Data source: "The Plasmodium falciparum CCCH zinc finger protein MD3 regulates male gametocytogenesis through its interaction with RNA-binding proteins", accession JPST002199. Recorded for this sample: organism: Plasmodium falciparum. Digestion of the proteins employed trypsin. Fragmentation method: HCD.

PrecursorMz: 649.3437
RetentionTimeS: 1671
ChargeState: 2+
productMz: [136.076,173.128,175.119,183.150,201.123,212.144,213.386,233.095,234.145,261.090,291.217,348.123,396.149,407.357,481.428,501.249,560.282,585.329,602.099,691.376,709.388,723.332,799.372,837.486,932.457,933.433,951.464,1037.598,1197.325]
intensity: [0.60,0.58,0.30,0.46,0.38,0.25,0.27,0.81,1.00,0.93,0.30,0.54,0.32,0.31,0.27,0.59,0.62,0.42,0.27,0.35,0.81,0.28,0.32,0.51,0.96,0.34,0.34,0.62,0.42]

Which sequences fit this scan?
MESLKTNFLSK
Match confidence: 99%
Alternatives: none

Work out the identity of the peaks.
234.15  y2
709.39  y6
837.49  y7
1037.60  y9
261.09  b2
348.12  b3
951.46  b8
691.38  y6-H2O
233.10  a2
173.13  int(SL-CO)
201.12  int(SL)

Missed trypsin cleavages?
1 found, after K5.

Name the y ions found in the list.
y2, y6, y7 and y9.